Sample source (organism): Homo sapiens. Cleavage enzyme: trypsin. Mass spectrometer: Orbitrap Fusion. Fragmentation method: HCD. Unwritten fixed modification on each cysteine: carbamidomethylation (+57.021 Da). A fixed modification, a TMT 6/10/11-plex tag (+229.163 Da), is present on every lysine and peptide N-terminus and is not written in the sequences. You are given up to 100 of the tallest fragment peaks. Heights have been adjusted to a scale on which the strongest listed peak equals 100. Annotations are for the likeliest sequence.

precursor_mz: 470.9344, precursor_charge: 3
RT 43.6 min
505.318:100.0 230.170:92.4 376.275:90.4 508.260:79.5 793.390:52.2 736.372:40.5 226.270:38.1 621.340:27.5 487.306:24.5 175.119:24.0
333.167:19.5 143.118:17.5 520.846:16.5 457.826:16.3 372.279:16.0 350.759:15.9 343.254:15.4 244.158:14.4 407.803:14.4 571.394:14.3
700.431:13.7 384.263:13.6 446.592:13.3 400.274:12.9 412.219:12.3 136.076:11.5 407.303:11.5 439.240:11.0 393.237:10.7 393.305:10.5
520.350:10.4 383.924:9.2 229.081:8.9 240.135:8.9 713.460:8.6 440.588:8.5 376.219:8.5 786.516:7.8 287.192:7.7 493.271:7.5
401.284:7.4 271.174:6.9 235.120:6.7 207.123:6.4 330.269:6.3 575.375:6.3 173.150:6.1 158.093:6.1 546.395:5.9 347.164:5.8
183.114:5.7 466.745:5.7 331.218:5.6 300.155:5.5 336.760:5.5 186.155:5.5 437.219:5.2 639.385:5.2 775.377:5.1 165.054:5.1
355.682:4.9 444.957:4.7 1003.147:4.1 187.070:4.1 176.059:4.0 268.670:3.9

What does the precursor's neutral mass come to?
1409.781 Da = 3 × (m/z − 1.00728).

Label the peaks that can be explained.
136.076 (immonium Y) | 230.170 (intact tag) | 244.158 (y2-H2O^2+) | 300.155 (internal GLE) | 376.275 (y1) | 393.237 (b1) | 487.306 (y2-H2O) | 505.318 (y2) | 508.260 (b2) | 621.340 (b3) | 736.372 (b4) | 775.377 (b5-H2O) | 793.390 (b5)

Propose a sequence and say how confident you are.
YDLDGLEK
Certainty: very strong, 99%
Other contenders: -

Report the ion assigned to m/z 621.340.
The ion b3 accounts for m/z 621.340: the first 3 residues (YDL), charge 1+.

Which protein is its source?
Torsin-4A (TOR4A, Q9NXH8), residues 148 to 155.

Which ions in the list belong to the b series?
b1, b2, b3, b4 and b5.